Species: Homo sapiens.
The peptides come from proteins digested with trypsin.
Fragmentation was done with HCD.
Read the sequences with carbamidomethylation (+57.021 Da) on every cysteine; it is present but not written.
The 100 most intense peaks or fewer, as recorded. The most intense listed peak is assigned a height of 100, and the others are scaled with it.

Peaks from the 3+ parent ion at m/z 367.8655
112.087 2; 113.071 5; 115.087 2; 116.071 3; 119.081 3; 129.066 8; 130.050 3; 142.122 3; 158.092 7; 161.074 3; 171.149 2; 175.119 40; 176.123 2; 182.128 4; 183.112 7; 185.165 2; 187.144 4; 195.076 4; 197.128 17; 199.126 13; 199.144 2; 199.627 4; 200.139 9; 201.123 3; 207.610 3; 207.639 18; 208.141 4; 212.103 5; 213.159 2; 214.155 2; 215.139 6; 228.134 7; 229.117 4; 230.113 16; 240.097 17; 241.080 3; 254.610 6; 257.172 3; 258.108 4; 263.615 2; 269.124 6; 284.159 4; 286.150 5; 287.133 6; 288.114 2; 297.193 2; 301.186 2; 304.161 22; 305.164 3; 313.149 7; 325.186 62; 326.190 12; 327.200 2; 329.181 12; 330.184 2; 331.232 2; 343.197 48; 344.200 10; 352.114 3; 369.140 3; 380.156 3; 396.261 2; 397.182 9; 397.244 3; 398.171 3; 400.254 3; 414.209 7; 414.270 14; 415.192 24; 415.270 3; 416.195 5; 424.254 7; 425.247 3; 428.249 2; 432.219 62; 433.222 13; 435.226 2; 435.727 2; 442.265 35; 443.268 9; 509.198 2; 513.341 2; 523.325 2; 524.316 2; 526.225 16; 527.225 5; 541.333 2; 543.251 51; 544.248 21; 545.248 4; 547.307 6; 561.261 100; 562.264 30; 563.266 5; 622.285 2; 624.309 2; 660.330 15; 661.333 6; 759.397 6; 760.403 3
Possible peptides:
1. LTQVVEQER (0.99)
Chemical formula: C46H80N14O17; Theoretical neutral mass: 1100.5826 Da; Precursor error: -7.2 ppm; Matched intensity: 77%; Bond coverage: 7 of 8; Protein match: Soluble scavenger receptor cysteine-rich domain-containing protein SSC5D (SSC5D, A1L4H1); Protein positions: 1507-1515; Protein's organism: Homo sapiens
Peak labels:
imm R-17	112.087
y1-17	158.092
internal VV-28	171.149
y1	175.119
y1 M+1	176.123
a2	187.144
b2-18	197.128
internal VV	199.144
internal QV-28	200.139
internal VE-28	201.123
y3-18^2	207.610
internal TQ-18	212.103
b2	215.139
internal QV	228.134
internal VE	229.117
internal TQ	230.113
internal EQ-18	240.097
internal EQ	258.108
y2-18	286.150
y2-17	287.133
y2	304.161
y2 M+1	305.164
b3-18	325.186
b3-18 M+1	326.190
internal QVV	327.200
internal TQV	329.181
internal TQV M+1	330.184
b3	343.197
b3 M+1	344.200
y3-18	414.209
a4	414.270
y3-17	415.192
a4 M+1	415.270
y3-17 M+1	416.195
b4-18	424.254
internal TQVV	428.249
y3	432.219
y3 M+1	433.222
y7-18^2	435.226
y7-18^2 M+1	435.727
b4	442.265
b4 M+1	443.268
a5	513.341
b5-18	523.325
b5	541.333
y4-18	543.251
y4	561.261
y4 M+1	562.264
y4 M+2	563.266
y5	660.330
y5 M+1	661.333
y6	759.397
y6 M+1	760.403